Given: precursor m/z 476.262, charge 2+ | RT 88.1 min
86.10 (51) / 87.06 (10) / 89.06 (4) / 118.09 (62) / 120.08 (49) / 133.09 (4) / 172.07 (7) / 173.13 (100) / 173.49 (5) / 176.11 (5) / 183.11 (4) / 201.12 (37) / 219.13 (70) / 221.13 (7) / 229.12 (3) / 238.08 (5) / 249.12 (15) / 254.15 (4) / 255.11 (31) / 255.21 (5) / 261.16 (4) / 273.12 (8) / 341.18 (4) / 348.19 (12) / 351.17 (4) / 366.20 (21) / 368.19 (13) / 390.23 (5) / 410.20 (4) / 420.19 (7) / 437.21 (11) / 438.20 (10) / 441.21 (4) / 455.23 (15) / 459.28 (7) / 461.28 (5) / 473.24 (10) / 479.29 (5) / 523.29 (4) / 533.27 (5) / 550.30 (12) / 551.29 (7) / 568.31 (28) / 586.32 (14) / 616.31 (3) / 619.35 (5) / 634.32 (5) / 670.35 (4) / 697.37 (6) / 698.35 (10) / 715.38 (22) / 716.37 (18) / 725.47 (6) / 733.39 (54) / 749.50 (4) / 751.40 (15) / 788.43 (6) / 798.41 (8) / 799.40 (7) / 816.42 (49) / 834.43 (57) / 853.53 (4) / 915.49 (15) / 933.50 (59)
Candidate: SLNGTIFTV (prob. 99%)
Mods: none; Chemical formula: C43H70N10O14; Monoisotopic mass: 950.5073 Da; Bond coverage: 5 of 8; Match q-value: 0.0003; Precursor neutral mass: 950.509 Da
Fragment annotation:
m/z 86.10: immonium L/I
m/z 87.06: immonium N
m/z 118.09: y1
m/z 120.08: immonium F
m/z 172.07: internal NG
m/z 173.13: a2
m/z 183.11: b2-H2O
m/z 201.12: b2
m/z 219.13: y2
m/z 221.13: internal FT-CO
m/z 249.12: internal FT
m/z 255.11: internal NGT-H2O
m/z 261.16: internal IF
m/z 273.12: internal NGT
m/z 348.19: y3-H2O
m/z 366.20: y3
m/z 455.23: b5-H2O
m/z 461.28: y4-H2O
m/z 473.24: b5
m/z 479.29: y4
m/z 568.31: b6-H2O
m/z 586.32: b6
m/z 619.35: y6-H2O
m/z 715.38: b7-H2O
m/z 716.37: b7-NH3
m/z 733.39: b7
m/z 751.40: y7
m/z 816.42: b8-H2O
m/z 834.43: b8

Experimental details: The biological material was derived from Homo sapiens. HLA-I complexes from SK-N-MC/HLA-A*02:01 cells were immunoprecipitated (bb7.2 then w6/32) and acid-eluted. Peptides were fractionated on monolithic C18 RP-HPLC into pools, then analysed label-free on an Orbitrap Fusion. No protease digestion was performed before the peptides were measured. Instrument used: Orbitrap Fusion.